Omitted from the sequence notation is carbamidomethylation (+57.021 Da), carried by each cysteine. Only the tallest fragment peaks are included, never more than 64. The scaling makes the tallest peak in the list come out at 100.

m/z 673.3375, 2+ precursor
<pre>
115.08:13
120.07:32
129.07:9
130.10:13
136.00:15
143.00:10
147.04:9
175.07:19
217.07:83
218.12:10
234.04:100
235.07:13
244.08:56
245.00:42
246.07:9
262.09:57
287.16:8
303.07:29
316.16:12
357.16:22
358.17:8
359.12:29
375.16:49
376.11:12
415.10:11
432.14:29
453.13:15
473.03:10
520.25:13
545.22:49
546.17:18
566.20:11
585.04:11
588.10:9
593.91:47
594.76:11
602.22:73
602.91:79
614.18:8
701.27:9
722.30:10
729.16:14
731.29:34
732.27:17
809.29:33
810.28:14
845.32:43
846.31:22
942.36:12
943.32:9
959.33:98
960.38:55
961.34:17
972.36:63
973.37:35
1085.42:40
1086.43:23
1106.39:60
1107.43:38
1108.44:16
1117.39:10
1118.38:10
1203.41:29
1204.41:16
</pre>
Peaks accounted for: y(1) = 175.07, y(2) = 246.07, y(3) = 303.07, y(4) = 432.14, y(5) = 545.22, y(6) = 731.29, y(7) = 845.32, y(8) = 959.33, y(9) = 1106.39, y(10) = 1203.41, y(10)²⁺ = 602.22, b(2) = 143.00, y(4)-NH3 = 415.10, y(8)-NH3 = 942.36, a(2) = 115.08, a(4) = 359.12, imm. F = 120.07, y(5) 13C = 546.17, y(6) 13C = 732.27, y(7) 13C = 846.31, y(8)-NH3 13C = 943.32, y(8) 13C = 960.38, y(9) 13C = 1107.43, y(10) 13C = 1204.41
Best candidate: AAPFNNWLEGAR (0.99)
Modifications: none; Elemental formula: C61H88N18O17; Protein: Uncharacterized protein (A0A913WUE9); Location: 514-525; Taxon: Exaiptasia diaphana; Neutral mass: 1344.660 Da; Order not fixed by the main ion series: none

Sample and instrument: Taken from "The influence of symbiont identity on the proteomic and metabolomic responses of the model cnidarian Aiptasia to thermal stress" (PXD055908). The biological source of the sample is Exaiptasia diaphana. Recorded for this sample: material: host tissue fraction (symbionts removed). The digest was prepared with trypsin. How were the spectra acquired? On Orbitrap Fusion Lumos, using HCD. Fragment m/z values are accurate only to about 0.5.